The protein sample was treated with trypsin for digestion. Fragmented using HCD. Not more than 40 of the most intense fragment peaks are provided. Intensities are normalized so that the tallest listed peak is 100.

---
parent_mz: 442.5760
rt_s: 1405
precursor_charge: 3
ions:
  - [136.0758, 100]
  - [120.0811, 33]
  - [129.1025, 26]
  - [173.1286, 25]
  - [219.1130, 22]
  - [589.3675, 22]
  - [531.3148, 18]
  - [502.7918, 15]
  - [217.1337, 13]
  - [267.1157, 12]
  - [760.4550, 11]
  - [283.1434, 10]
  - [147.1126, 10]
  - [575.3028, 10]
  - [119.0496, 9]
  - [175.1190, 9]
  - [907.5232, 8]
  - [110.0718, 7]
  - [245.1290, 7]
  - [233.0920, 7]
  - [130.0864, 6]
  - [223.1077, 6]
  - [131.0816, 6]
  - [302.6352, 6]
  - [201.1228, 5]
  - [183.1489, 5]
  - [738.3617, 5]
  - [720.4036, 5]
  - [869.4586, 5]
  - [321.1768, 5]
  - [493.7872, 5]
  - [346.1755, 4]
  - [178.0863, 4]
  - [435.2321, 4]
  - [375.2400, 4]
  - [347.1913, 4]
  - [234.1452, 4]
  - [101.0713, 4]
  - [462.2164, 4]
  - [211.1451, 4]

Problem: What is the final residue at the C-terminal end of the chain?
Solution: Lysine, K.

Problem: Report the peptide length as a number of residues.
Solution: The peptide has 12 residues.

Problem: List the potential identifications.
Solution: YSAPFTKPLSSK
Confidence in the match: very high, 99%

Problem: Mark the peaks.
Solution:
- 147.1126: y1
- 234.1452: y2
- 321.1768: y3
- 531.3148: y5
- 760.4550: y7
- 907.5232: y8
- 502.7918: y9 2+
- 129.1025: y1-H2O
- 130.0864: y1-NH3
- 493.7872: y9-H2O 2+
- 233.0920: b2-H2O
- 223.1077: a2
- 173.1286: int. LS-CO
- 183.1489: int. PL-CO
- 201.1228: int. LS
- 211.1451: int. PL
- 217.1337: int. PF-CO
- 245.1290: int. PF
- 346.1755: int. PFT
- 120.0811: imm(F)
- 136.0758: imm(Y)
Probable second peptide in the scan: FYLDAEK (2+), giving y3 347.1913, y4 462.2164, y5 575.3028, y6 738.3617